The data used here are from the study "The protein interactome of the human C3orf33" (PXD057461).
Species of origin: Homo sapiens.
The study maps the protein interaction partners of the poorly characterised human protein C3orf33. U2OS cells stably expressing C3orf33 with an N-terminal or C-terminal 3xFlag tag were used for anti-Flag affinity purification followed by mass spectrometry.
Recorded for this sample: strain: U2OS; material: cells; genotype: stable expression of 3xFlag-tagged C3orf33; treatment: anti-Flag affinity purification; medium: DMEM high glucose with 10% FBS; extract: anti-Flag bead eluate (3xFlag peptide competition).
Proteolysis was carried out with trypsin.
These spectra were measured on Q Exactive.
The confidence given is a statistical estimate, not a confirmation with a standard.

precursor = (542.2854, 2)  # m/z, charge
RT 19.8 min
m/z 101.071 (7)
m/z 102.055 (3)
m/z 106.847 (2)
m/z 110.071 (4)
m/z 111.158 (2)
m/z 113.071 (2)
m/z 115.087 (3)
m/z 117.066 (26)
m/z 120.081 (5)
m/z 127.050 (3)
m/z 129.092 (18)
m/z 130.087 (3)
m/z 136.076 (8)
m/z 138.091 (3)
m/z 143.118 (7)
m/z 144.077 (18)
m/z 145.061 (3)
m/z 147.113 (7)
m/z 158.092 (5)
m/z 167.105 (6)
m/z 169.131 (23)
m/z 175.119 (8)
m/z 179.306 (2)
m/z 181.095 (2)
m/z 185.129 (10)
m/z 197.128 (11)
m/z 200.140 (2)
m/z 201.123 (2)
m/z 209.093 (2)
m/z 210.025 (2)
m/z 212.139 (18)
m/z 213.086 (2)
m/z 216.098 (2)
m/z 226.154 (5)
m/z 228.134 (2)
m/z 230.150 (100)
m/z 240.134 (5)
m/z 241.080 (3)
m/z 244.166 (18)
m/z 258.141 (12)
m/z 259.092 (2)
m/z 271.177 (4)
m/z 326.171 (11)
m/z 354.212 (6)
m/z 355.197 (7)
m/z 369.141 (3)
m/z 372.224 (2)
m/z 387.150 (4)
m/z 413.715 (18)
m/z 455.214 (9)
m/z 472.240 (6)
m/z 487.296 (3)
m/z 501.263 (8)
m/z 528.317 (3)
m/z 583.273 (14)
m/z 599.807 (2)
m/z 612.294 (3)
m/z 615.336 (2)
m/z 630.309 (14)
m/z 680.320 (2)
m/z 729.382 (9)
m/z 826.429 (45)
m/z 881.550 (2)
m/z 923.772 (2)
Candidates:
- (+57.02)-SLPVEEQPK (prob. 85%)
- other (prob. 15%)
Modified residues: carbamidomethylation on the N-terminus; Chemical formula: C47H78N12O17; Precursor error: -4.2 ppm; Bond coverage: 8 of 8; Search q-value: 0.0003; Species: Homo sapiens; Observed mass: 1082.556 Da
Fragment assignments: 147.113 y1, 244.166 y2, 372.224 y3, 501.263 y4, 630.309 y5, 729.382 y6, 826.429 y7, 413.715 y7(2+), 145.061 b1, 258.141 b2, 355.197 b3, 130.087 y1-NH3, 226.154 y2-H2O, 354.212 y3-H2O, 612.294 y5-H2O, 240.134 b2-H2O, 117.066 a1, 230.150 a2, 197.128 int PV, 241.080 int EE-H2O, 259.092 int EE, 326.171 int PVE, 369.141 int EEQ-H2O, 387.150 int EEQ, 455.214 int PVEE, 583.273 int PVEEQ, 680.320 int PVEEQP, 101.071 immonium Q, 102.055 immonium E